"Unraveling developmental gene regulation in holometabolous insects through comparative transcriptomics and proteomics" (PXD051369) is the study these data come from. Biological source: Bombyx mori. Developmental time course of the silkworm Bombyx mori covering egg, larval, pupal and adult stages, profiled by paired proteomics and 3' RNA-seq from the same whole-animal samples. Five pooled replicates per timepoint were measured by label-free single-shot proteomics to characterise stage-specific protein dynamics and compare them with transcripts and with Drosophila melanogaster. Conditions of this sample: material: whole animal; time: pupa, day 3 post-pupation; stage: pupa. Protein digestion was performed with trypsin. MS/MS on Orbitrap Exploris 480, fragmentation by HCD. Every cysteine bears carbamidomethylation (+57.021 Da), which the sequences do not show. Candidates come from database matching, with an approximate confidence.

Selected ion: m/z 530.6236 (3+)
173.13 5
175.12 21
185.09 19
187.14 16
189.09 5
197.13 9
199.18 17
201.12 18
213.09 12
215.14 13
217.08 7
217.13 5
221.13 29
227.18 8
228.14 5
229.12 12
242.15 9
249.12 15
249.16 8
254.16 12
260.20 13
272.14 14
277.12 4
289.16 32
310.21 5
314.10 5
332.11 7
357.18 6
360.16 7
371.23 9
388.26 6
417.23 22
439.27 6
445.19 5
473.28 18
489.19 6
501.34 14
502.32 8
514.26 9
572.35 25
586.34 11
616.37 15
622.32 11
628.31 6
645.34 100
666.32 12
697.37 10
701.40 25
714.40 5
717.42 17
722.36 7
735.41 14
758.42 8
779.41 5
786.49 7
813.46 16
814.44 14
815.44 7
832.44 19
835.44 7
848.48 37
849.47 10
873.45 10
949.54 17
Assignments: {"645.34": "b5", "417.23": "b3", "832.44": "y7", "717.42": "y6", "616.37": "y5", "501.34": "y4", "260.20": "y2", "254.16": "b2", "873.45": "b7", "371.23": "y3-NH3", "758.42": "b6", "332.11": "DTD internal", "628.31": "b5-NH3", "388.26": "y3", "357.18": "DLQ internal", "445.19": "DIDT internal", "314.10": "DTD-H2O internal"}
Interpretation: RPYLDIDTDLQLK 99%
Chemical formula: C71H116N18O23 | Calculated monoisotopic mass: 1588.8461 Da | Precursor mass error: +1.8 ppm | Intensity explained: 32% | Bonds covered: 9 of 12 | Protein match: Carboxylic ester hydrolase (A0A8R2AJI1) | Protein positions: 499-511 | Organism: Bombyx mori